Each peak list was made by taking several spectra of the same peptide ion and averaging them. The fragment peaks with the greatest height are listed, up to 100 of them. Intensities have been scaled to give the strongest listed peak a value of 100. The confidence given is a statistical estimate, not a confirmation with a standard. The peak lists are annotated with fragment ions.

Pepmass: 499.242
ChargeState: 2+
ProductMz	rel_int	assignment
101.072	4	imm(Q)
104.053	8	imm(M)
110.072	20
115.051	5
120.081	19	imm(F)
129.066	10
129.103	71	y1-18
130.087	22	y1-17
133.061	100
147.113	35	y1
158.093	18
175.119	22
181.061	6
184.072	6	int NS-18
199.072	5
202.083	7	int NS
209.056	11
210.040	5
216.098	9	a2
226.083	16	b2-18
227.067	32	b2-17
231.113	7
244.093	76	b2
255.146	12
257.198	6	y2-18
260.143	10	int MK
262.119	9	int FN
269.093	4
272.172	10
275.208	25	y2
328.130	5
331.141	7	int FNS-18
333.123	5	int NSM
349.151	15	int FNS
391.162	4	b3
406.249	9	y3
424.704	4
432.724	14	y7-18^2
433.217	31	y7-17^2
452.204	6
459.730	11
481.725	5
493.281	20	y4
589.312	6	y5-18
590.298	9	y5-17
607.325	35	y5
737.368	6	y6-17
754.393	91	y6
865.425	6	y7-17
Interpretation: DQFNSMKK [secure]
Explained intensity: 70% | Protein: Cytochrome bd-I ubiquinol oxidase subunit 1 (cydA, P0ABJ9) | Position in protein: 342-349 | Order not shown by the fragments: D1-Q2

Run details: Source organism: Escherichia coli. Fragmentation type: HCD.